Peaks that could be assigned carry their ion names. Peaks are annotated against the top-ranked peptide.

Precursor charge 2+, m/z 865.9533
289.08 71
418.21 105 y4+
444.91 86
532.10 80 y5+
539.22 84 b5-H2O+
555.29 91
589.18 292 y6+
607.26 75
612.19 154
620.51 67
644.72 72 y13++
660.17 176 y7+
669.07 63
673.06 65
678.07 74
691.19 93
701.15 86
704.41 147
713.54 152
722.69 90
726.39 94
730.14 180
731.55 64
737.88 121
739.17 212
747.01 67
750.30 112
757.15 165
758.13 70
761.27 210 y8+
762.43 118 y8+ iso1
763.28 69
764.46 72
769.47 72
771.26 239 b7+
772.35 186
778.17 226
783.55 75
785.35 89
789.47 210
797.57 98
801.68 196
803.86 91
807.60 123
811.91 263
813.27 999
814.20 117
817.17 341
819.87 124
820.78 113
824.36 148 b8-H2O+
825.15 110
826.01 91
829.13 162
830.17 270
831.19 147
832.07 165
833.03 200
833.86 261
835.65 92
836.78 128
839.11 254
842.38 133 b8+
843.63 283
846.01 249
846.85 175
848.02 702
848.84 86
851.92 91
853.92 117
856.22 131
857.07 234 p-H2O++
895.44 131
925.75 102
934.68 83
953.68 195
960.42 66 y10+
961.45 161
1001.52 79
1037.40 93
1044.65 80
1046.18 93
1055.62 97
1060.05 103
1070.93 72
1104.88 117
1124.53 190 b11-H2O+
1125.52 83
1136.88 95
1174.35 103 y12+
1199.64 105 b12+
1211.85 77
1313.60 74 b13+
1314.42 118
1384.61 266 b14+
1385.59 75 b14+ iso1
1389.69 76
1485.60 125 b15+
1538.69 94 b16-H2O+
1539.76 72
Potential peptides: {"(+57.02)-VSVTLDVAQTAGNATAR": "70%"}

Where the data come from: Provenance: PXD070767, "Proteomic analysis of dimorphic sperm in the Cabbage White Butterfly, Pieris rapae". Source organism: Pieris rapae rapae. The sample: health: wild-caught adult male. The enzyme used for digestion was trypsin. Acquisition: CID on Orbitrap Fusion Lumos. Fragments were measured at unit resolution, so match them within 0.5 m/z.